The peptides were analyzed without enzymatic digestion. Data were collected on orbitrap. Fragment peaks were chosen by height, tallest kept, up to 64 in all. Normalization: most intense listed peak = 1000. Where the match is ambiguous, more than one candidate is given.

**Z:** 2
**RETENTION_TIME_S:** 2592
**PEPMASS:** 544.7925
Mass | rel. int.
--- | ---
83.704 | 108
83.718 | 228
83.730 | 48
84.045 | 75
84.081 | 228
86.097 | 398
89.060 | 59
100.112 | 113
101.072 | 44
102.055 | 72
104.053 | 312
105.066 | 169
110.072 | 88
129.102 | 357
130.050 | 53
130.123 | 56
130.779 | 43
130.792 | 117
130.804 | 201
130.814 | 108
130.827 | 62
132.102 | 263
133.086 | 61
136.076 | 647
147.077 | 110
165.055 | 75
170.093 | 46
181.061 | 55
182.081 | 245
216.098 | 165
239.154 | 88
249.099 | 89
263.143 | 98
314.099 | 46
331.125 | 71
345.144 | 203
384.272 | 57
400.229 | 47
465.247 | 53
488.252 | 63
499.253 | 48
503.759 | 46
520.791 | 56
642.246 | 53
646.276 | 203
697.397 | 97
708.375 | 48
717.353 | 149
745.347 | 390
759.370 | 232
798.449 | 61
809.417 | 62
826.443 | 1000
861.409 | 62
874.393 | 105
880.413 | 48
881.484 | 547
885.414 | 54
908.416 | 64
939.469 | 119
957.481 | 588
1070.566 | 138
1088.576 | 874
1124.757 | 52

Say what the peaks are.
826.443 -> b7, 1088.576 -> prec, 957.481 -> b8, 86.097 -> L/I immonium, 104.053 -> M immonium, 132.102 -> y1, 84.081 -> K-17 immonium, 939.469 -> b8-18, 263.143 -> y2, 697.397 -> b6, 84.045 -> E-18 immonium, 102.055 -> E immonium, 861.409 -> y7, 809.417 -> b7-17, 798.449 -> a7, 384.272 -> b3

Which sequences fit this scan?
KVRPSEEML 95%